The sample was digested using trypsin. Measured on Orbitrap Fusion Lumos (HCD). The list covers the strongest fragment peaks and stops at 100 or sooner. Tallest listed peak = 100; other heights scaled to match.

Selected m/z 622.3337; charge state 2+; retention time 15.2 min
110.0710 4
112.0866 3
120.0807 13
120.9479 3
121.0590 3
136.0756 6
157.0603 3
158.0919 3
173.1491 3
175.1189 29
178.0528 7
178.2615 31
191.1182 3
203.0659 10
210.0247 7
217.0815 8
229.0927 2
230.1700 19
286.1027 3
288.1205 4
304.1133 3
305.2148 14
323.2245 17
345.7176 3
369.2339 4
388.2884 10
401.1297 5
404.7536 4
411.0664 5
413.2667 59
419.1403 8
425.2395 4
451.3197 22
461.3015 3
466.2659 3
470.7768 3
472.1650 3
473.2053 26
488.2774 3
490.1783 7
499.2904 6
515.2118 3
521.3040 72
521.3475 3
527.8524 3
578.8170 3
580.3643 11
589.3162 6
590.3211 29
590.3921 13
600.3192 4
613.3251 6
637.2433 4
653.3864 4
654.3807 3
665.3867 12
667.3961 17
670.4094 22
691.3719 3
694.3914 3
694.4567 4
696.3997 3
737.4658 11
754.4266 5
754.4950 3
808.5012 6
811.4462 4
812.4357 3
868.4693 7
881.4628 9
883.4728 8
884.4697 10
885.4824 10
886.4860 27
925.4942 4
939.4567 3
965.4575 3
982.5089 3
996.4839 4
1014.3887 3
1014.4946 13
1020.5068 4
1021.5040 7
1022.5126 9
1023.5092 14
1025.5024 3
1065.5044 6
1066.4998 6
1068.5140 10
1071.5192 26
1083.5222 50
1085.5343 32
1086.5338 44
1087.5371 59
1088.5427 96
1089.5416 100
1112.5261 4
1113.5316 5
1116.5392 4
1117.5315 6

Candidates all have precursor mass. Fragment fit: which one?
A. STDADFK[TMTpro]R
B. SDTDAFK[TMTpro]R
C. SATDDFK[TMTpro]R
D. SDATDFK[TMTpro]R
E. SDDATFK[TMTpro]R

The peptide is SDTDAFK[TMTpro]R (B).

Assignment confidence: 0.99
Peaks accounted for:
y_6(2+) 521.3040
y_4(2+) 413.2667
y_1 175.1189
cleaved tag 305.2148
immonium F 120.0807
y_2-NH3 590.3921
y_3-NH3 737.4658
b_2 203.0659
b_4 419.1403
b_5 490.1783
p-H2O(2+) 613.3251
y_4-NH3 808.5012
b_4-H2O 401.1297
b_6 637.2433
internal TDA 288.1205
y_4-NH3(2+) 404.7536
immonium R-NH3 112.0866
y_1-NH3 158.0919
b_5-H2O 472.1650
y_3 754.4950
y_7(2+) 578.8170
b_3 304.1133
y_5(2+) 470.7768
b_3-H2O 286.1027